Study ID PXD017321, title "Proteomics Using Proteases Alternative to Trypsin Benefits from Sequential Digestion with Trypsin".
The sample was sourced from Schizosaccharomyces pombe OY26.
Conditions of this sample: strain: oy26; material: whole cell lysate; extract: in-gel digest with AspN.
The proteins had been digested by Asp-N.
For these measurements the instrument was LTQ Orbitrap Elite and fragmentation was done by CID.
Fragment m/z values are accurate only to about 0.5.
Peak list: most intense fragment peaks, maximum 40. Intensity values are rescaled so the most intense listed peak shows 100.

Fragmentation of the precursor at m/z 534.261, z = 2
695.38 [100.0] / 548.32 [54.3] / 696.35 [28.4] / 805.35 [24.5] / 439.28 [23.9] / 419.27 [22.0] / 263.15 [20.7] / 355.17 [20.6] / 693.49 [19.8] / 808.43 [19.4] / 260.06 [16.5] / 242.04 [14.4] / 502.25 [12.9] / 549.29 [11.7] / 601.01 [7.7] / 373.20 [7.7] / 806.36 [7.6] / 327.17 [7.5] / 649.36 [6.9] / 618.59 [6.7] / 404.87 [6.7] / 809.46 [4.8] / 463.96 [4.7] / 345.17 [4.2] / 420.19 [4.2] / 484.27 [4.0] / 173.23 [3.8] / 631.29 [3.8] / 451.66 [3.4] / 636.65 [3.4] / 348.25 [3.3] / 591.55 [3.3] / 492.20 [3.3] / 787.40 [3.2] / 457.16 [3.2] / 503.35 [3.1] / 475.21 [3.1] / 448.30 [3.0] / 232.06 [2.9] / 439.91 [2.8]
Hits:
#1 DGSLFERPF 99%
Modifications: none
Molecular formula: C49H70N12O15
Calculated monoisotopic mass: 1066.5084 Da
Source protein: Sulfide:quinone oxidoreductase, mitochondrial (hmt2, O94284)
Location: 285-293
Taxon: Schizosaccharomyces pombe
Explained peaks: {"b_2": 173.23, "a_3": 232.06, "b_3-H2O": 242.04, "b_3": 260.06, "y_2": 263.15, "a_4": 345.17, "y_5^2+": 348.25, "b_4-H2O": 355.17, "b_4": 373.20, "y_6^2+": 404.87, "y_3": 419.27, "y_3 13C": 420.19, "y_7-H2O^2+": 439.28, "y_7^2+": 448.30, "b_5-H2O": 502.25, "b_5-H2O 13C": 503.35, "y_4": 548.32, "y_4 13C": 549.29, "b_6-H2O": 631.29, "b_6": 649.36, "y_5": 695.38, "y_5 13C": 696.35, "b_7-H2O": 787.40, "b_7": 805.35, "b_7 13C": 806.36, "y_6": 808.43, "y_6 13C": 809.46}